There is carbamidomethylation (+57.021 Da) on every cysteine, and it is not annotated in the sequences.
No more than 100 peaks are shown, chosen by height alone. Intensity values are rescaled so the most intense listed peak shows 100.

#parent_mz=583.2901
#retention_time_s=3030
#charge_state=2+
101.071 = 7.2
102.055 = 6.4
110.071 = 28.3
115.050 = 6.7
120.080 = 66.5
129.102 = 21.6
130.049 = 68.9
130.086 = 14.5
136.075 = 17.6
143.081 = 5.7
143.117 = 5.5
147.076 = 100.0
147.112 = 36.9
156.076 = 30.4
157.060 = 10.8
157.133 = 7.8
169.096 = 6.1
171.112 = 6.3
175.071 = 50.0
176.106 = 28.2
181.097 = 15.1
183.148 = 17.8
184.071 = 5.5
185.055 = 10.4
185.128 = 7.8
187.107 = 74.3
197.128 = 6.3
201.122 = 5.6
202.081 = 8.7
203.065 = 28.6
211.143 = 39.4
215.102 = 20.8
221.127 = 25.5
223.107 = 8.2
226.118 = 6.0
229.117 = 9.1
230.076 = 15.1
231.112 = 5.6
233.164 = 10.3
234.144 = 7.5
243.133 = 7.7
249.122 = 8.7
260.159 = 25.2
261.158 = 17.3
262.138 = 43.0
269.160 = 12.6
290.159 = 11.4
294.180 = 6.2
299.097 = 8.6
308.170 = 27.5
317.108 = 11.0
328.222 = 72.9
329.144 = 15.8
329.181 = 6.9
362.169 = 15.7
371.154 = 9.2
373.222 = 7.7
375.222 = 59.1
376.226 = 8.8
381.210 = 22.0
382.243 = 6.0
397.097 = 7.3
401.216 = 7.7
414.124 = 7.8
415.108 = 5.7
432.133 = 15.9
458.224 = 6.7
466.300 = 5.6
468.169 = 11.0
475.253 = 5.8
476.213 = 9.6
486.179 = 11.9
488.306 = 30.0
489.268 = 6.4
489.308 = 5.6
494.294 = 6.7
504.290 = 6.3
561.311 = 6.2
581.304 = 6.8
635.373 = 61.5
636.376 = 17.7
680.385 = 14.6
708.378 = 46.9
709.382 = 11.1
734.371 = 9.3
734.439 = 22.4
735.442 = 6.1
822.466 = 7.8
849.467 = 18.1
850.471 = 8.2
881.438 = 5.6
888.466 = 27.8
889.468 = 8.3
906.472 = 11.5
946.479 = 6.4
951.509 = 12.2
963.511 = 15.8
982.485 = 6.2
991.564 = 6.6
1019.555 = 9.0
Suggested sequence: DSNDVFILDK - 99%
Calculated monoisotopic mass: 1164.5663 Da
Explained intensity: 36%
Backbone bonds with an ion: 8 of 9
Measured neutral mass: 1164.566 Da
Peptide ends: one end was not made by the enzyme
Order not shown by the fragments: D1-S2
Annotated peaks: 120.080: immonium F; 129.102: y1-H2O; 130.086: y1-NH3; 147.112: y1; 175.071: a2; 185.055: b2-H2O; 203.065: b2; 262.138: y2; 299.097: b3-H2O; 317.108: b3; 329.144: int(NDV); 362.169: int(DVF); 375.222: y3; 376.226: y3 isotope; 414.124: b4-H2O; 415.108: b4-NH3; 432.133: b4; 475.253: int(DVFI); 476.213: int(NDVF); 488.306: y4; 489.268: int(FILD); 489.308: y4 isotope; 635.373: y5; 636.376: y5 isotope; 734.439: y6; 735.442: y6 isotope; 849.467: y7; 850.471: y7 isotope; 946.479: y8-NH3; 963.511: y8

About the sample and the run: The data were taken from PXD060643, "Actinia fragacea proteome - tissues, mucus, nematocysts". The origin of the sample is Actinia fragacea. Sample conditions: extract: SDT buffer protein extract, trypsin digest. The digestion used trypsin. Run on Q Exactive HF, fragmented with HCD.